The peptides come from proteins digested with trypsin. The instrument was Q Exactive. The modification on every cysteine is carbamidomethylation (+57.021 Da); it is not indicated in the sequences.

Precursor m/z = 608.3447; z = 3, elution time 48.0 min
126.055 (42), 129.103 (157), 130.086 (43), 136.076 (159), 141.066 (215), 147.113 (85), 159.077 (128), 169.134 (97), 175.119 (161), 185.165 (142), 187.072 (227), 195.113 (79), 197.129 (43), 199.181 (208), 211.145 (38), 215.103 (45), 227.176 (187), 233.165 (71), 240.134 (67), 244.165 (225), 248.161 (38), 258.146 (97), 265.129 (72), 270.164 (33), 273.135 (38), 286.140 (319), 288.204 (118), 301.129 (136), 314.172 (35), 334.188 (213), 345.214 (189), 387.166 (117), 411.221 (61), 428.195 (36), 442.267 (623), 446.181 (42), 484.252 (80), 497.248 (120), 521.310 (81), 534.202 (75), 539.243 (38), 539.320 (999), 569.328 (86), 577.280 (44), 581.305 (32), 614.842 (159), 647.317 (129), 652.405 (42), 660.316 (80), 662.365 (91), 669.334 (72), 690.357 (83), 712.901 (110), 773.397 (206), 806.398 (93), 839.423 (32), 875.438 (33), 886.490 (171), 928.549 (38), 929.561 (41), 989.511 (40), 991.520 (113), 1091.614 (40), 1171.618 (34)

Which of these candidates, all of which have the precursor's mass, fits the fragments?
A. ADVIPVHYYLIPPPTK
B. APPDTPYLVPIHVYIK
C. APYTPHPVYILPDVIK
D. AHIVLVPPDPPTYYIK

Selected: A, ADVIPVHYYLIPPPTK. The b and y ions that match come to 14 for A, 1 for B, 1 for C and 1 for D.

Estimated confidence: 99%
Ions assigned: 129.103: y(1)-H2O, 130.086: y(1)-NH3, 136.076: imm(Y), 147.113: y(1), 159.077: a(2), 169.134: int PV-CO, 187.072: b(2), 195.113: int PP, 197.129: int PV, 199.181: int LI-CO, 211.145: int IP, 215.103: int DV, 227.176: int LI, 248.161: y(2), 258.146: a(3), 270.164: y(5)++, 273.135: int HY-CO, 286.140: b(3), 301.129: int HY, 334.188: int PVH, 345.214: y(3), 442.267: y(4), 497.248: int PVHY, 521.310: y(5)-H2O, 539.320: y(5), 577.280: int HYYL, 614.842: y(10)++, 652.405: y(6), 660.316: int PVHYY, 712.901: y(12)++, 773.397: int PVHYYL, 928.549: y(8), 1091.614: y(9), 1171.618: b(10)